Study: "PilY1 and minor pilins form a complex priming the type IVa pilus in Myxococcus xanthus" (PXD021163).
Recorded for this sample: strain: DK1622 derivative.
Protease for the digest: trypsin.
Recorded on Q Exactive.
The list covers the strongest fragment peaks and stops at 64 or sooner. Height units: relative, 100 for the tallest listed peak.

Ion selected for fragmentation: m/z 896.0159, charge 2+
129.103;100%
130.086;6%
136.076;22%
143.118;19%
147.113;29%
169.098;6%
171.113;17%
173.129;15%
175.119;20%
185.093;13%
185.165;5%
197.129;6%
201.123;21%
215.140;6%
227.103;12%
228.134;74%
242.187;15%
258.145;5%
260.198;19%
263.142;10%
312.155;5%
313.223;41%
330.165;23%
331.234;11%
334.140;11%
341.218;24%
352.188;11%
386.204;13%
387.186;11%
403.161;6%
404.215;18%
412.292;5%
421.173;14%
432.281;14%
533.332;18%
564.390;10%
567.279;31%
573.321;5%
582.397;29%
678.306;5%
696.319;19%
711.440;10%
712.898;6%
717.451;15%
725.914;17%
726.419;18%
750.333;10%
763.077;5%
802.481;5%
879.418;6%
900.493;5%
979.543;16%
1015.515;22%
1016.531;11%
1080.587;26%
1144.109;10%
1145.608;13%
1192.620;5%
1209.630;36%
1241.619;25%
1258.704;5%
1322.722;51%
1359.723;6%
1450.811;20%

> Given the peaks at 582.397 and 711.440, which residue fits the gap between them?
Delta = 129.043; match: glutamate (E) (residue mass 129.043).

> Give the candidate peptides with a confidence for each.
GLGLKLETFDALTTALK (99%)

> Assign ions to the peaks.
| m/z | ion |
|---|---|
| 129.103 | y_1-H2O |
| 130.086 | y_1-NH3 |
| 143.118 | a_2 |
| 147.113 | y_1 |
| 171.113 | b_2 |
| 197.129 | int. LT-H2O |
| 215.140 | int. LT |
| 228.134 | b_3 |
| 242.187 | y_2-H2O |
| 260.198 | y_2 |
| 313.223 | y_3-H2O |
| 331.234 | y_3 |
| 334.140 | int. FDA |
| 341.218 | b_4 |
| 412.292 | int. LGLK |
| 432.281 | y_4 |
| 533.332 | y_5 |
| 564.390 | b_6-H2O |
| 573.321 | b_11++ |
| 582.397 | b_6 |
| 711.440 | b_7 |
| 717.451 | y_7 |
| 725.914 | y_13++ |
| 726.419 | y_13++ isotope |
| 979.543 | y_9 |
| 1080.587 | y_10 |
| 1145.608 | b_11 |
| 1192.620 | y_11-NH3 |
| 1209.630 | y_11 |
| 1258.704 | b_12 |
| 1322.722 | y_12 |
| 1450.811 | y_13 |